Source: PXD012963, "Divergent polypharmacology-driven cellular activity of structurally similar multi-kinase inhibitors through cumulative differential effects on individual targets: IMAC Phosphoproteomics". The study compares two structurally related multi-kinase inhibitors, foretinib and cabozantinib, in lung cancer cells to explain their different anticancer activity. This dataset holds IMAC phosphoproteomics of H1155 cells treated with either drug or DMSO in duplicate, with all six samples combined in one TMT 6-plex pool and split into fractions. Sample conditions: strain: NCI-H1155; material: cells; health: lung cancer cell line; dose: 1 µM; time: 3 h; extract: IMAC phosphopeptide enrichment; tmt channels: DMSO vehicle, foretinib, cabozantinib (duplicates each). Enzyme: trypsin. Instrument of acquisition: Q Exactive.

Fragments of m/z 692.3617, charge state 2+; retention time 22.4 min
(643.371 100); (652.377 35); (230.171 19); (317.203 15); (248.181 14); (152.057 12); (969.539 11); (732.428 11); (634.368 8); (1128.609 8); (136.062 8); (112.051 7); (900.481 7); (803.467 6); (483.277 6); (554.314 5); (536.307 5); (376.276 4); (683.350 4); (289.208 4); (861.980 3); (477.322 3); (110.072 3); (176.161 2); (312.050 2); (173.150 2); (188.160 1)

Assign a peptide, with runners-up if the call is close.
1. [TMT6plex]-SPS[Phospho]APVC[Carbamidomethyl]K[TMT6plex] [0.98]

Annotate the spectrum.
376.276,y1
536.307,y2
732.428,y4
803.467,y5
317.203,b1
969.539,y7-H3PO4
483.277,b3-H3PO4
554.314,b4-H3PO4
289.208,a1
643.371,precursor-H3PO4²⁺
683.350,precursor-H2O²⁺
230.171,intact tag

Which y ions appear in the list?
y1, y2, y4 and y5.

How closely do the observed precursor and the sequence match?
Error +3.9 ppm vs. calculated m/z 692.3590.

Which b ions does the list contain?
b1.